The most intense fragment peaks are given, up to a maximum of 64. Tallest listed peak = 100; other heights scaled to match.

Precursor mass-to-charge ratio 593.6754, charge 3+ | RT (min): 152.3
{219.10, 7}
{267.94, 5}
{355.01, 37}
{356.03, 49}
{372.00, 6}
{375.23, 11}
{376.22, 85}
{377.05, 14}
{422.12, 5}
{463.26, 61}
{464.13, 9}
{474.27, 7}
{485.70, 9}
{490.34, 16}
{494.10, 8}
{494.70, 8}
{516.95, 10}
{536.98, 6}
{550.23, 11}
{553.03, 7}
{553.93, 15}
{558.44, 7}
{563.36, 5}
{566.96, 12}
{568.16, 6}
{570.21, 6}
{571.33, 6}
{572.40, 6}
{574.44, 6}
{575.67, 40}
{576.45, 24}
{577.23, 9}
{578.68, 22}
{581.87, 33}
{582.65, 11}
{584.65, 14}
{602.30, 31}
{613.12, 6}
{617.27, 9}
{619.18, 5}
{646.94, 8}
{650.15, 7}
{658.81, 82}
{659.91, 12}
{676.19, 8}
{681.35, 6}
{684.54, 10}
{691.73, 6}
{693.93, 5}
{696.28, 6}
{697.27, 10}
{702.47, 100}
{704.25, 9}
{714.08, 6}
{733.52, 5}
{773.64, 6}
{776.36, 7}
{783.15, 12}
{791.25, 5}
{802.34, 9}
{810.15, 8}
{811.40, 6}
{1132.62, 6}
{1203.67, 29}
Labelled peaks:
376.22: y_1 +K(+229.16)
463.26: y_2 +S
776.36: y_5 +EAL
494.70: y_7++ +IV
783.15: y_12++
791.25: b_7
1132.62: b_10 +IVE
566.96: b_10++
1203.67: b_11 +A
602.30: b_11++
658.81: b_12++ +L
702.47: b_13++ +S
550.23: a_5
377.05: y_1 isotope
464.13: y_2 isotope
Leading candidate: LTTDFNVIVEALSK(+229.16) - secure
Mods: a TMT 6/10/11-plex tag on K14; Monoisotopic mass: 1778.0029 Da; Precursor error: +0.9 ppm; Cleavages seen: 7 of 13; Source protein: Lupus La protein (SSB, P05455); Protein's organism: Homo sapiens; Neutral mass: 1778.004 Da; Order taken from the database: L1-T2, T3-V7, I8-V9

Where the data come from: The biological source of the sample is Homo sapiens. Experimental condition: strain: SH-SY5Y; material: cell lysate; extract: streptavidin enrichment of probe-labelled proteins. Digest: trypsin. Peptides were fragmented with CID and the spectra were recorded on Orbitrap Fusion Lumos. Expect fragment mass errors of up to 0.5 m/z.